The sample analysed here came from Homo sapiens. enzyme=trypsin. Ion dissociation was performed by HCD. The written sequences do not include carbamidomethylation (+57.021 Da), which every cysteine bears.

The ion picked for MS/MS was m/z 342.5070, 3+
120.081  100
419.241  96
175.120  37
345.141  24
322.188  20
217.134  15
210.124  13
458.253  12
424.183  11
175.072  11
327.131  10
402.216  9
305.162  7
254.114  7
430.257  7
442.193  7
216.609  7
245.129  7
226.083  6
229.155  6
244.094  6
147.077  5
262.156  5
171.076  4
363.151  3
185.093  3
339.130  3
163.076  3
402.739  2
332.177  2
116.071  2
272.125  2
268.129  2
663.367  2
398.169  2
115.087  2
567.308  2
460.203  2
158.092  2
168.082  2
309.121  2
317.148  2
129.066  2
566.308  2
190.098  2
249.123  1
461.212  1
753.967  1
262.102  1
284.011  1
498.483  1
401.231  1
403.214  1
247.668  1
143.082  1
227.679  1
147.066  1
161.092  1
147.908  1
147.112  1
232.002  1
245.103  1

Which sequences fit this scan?
SSSTPFPFR [near certain]

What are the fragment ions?
| m/z | ion |
|---|---|
| 175.120 | y(1) |
| 322.188 | y(2) |
| 419.241 | y(3) |
| 210.124 | y(3)^2+ |
| 566.308 | y(4) |
| 663.367 | y(5) |
| 175.072 | b(2) |
| 262.102 | b(3) |
| 363.151 | b(4) |
| 460.203 | b(5) |
| 158.092 | y(1)-17 |
| 305.162 | y(2)-17 |
| 401.231 | y(3)-18 |
| 402.216 | y(3)-17 |
| 244.094 | b(3)-18 |
| 345.141 | b(4)-18 |
| 442.193 | b(5)-18 |
| 147.077 | a(2) |
| 217.134 | internal-PF-28 |
| 245.129 | internal-PF |
| 120.081 | F immonium |

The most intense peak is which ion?
The ion at m/z 120.081 is F immonium, corresponding to the immonium ion of phenylalanine.

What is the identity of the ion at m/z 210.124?
m/z 210.124 is due to y(3)^2+, that is, the last 3 residues (PFR), charge 2+.